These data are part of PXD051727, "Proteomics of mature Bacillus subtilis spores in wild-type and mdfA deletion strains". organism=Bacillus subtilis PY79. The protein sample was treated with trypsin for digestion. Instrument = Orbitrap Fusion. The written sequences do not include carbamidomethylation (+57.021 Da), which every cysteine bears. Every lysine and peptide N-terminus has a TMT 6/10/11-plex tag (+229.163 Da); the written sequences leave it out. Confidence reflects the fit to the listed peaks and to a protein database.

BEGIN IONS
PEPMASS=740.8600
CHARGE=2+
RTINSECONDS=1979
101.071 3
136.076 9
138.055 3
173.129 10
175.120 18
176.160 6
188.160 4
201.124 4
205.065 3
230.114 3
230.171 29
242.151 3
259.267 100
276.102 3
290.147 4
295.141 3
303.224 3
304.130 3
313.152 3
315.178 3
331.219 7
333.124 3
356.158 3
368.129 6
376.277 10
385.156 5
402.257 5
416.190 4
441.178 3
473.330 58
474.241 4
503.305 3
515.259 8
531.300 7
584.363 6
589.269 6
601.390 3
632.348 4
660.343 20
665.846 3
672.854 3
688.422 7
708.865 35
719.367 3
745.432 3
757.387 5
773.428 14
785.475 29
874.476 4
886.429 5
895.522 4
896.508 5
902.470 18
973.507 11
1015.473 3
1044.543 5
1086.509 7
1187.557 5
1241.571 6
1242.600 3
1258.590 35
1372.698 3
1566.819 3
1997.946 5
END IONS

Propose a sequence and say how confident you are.
TAEELEAAM[Oxidation]DR
Match confidence: almost certain

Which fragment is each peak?
708.865 = precursor-64^2+; 230.171 = whole tag; 660.343 = b4; 902.470 = b6; 175.120 = y1; 773.428 = b5; 973.507 = b7; 515.259 = y5-64; 531.300 = b3; 1086.509 = y10-64; 331.219 = b1; 1044.543 = b8; 757.387 = y7-64; 886.429 = y8-64; 402.257 = b2; 290.147 = y2; 874.476 = a6; 632.348 = a4; 303.224 = a1; 1015.473 = y9-64; 745.432 = a5; 503.305 = a3